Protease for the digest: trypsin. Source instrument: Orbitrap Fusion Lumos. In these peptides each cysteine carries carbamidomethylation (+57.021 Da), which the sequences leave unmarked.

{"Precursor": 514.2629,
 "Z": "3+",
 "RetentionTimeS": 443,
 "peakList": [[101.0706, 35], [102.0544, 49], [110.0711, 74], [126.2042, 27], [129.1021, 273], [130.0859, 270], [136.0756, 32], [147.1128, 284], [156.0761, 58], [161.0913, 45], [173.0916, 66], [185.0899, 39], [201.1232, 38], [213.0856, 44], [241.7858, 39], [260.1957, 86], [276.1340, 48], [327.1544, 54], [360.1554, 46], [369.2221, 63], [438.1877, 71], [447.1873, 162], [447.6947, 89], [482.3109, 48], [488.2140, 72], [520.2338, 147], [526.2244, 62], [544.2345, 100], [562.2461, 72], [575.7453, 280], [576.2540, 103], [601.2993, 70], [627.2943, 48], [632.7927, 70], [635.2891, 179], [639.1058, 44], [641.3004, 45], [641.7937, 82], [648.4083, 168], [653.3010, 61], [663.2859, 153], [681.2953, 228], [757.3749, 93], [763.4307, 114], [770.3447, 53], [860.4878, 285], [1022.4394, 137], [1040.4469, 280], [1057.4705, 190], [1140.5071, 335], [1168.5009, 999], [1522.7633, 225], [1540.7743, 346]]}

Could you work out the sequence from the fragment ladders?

Precursor at m/z 514.2629 and 3+, hence neutral mass 1539.767 Da.

y ions, from the C-terminus, starting at water plus a proton (19.018):
y1 147.1128: +128.0950 = K
y2 260.1957: +113.0829 = L/I
y(n) 648.4083: +388.2126 = a gap, left open
y(n) 763.4307: +115.0224 = D
y(n) 860.4878: +97.0571 = P
Difference between MH+ and the last y ion: 680.29 = a gap, left open

In the b series, reading runs from the N-terminus and begins at a proton (1.007):
b(n) 544.2345: +543.2272 = a gap, left open
b(n) 681.2953: +137.0608 = H
b(n) 1040.4469: +359.1516 = a gap, left open
b(n) 1168.5009: +128.0540 = Q
(MH+ - H2O) less the final b ion: 354.26 = a gap, left open

b 1040.4469 plus y 648.4083 differs from the neutral mass plus two protons by 147.07 = F
b 1168.5009 plus y 260.1957 differs from the neutral mass plus two protons by 113.08 = L/I

Putting the steps together: [543.2272 Da]HPDFQLLK. This is not a full sequence. Leu and Ile weigh the same, so both are written L.

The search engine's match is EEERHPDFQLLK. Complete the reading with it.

EEER accounts for the 543.2272 gap (calc. 543.229).
Calculated mass 1539.768 Da; observed 1539.767 Da.

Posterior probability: 0.99
Annotation: {"immonium Q": 101.0706, "a1": 102.0544, "immonium H": 110.0711, "y1-18": 129.1021, "y1-17": 130.0859, "y1": 147.1128, "int(PD)": 213.0856, "y2": 260.1957, "int(FQ)": 276.1340, "int(PDF)": 360.1554, "b7-18^2": 438.1877, "b7^2": 447.1873, "int(PDFQ)": 488.2140, "b4-18": 526.2244, "b4": 544.2345, "b9-18^2": 575.7453, "int(PDFQL)": 601.2993, "b10-17^2": 632.7927, "b10^2": 641.3004, "y5": 648.4083, "a5": 653.3010, "b5-18": 663.2859, "b5": 681.2953, "y6": 763.4307, "y7": 860.4878, "b8-18": 1022.4394, "b8": 1040.4469, "a9": 1140.5071, "b9": 1168.5009, "prec": 1540.7743}